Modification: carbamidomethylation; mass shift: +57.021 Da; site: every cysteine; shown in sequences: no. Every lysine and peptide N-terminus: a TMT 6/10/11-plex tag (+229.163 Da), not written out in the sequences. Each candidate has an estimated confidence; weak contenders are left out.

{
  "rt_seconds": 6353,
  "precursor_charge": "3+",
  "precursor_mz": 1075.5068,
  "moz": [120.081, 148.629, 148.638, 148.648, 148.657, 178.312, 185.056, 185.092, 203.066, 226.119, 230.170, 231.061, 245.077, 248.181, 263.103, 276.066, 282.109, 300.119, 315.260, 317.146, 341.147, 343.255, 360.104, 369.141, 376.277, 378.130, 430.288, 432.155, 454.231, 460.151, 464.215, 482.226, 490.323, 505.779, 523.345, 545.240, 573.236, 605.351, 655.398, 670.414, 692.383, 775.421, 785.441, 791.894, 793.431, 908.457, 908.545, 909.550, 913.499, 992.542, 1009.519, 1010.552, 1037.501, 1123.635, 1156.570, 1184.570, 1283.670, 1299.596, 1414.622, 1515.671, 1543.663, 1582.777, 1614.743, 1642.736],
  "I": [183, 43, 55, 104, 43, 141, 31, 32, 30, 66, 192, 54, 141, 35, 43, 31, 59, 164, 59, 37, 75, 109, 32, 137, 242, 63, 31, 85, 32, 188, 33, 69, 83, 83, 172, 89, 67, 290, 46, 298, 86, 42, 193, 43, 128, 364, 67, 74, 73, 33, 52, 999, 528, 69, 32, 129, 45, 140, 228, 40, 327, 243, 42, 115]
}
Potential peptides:
  IFDSTDEFDDEVPSDCLPQDFFK - 0.99
Formula: C139[13C]8H212N28[15N]2O49S; Calculated monoisotopic mass: 3223.4949 Da; Error: +1.1 ppm; Bonds covered: 20 of 22; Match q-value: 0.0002; Observed mass: 3223.499 Da; Stretches of unproven order: P13-D15
Annotated peaks:
1010.55 y6
1037.50 b7
908.46 b6
1543.66 b11
670.41 y3
605.35 b3
1582.78 y11
376.28 y1
1414.62 b10
785.44 y4
230.17 cleaved tag
460.15 int(PSDC)
120.08 imm F
523.35 y2
300.12 int(PSD)
245.08 int(DE)
1299.60 b9
1184.57 b8
793.43 b5
1642.74 b12
343.26 b1
692.38 b4
490.32 b2
505.78 y6²⁺
341.15 int(PQD)
913.50 y5
1123.64 y7
573.24 int(PSDCL)
226.12 int(PQ)
378.13 int(FDD)
282.11 int(PSD-H2O)
315.26 a1
231.06 int(DD)
1283.67 y8
263.10 int(FD)
791.89 y11²⁺
775.42 b5-H2O
1614.74 a12
1515.67 a11
992.54 y6-H2O
360.10 int(DDE)
1156.57 a8
454.23 int(LPQD)
185.09 int(PS)
276.07 int(DC)
185.06 int(DS-H2O)
203.07 int(DS)

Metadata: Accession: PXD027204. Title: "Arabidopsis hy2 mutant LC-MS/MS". The material is from Arabidopsis thaliana. The sample: strain: Col-4; material: seedlings; genotype: wild type; medium: half-strength Murashige and Skoog, 1% sucrose, agar; fraction: 5. The peptides result from digestion with trypsin. Spectra from Orbitrap Fusion Lumos, fragmentation method HCD.